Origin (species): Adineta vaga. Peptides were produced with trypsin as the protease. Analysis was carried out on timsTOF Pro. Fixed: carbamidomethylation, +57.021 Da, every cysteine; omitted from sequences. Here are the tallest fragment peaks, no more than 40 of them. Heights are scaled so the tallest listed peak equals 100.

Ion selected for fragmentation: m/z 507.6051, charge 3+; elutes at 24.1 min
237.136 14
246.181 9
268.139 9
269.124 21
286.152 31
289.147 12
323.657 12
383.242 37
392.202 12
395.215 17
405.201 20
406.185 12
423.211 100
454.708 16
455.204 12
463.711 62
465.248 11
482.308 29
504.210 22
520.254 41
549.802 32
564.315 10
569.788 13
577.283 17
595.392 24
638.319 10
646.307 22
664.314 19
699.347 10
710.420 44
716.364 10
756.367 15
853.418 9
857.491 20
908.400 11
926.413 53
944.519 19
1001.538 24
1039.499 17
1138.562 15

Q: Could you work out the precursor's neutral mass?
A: The value is 1519.793 Da, the product of (m/z − 1.00728) and 3.

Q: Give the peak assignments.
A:
246.181: y2+ +VK
383.242: y3+ +H
482.308: y4+ +V
595.392: y5+ +I
710.420: y6+ +D
857.491: y7+ +F
944.519: y8+ +S
1001.538: y9+ +G
549.802: y10++ +P
286.152: b2+ +ER
423.211: b3+ +H
577.283: b5+ +PG
289.147: b5++
664.314: b6+ +S
926.413: b8+ +FD
463.711: b8++
1039.499: b9+ +I
1138.562: b10+ +V
569.788: b10++
638.319: b11++ +H
268.139: b2-H2O+
269.124: b2-NH3+
405.201: b3-H2O+
406.185: b3-NH3+
646.307: b6-H2O+
323.657: b6-H2O++
908.400: b8-H2O+
454.708: b8-H2O++
455.204: b8-NH3++
395.215: a3+
237.136: internal VH
465.248: internal DIVH
504.210: internal PGSFD

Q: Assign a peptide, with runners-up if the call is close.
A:
  ERHPGSFDIVHVK | very high

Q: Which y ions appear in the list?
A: y2, y3, y4, y5, y6, y7, y8, y9 and y10.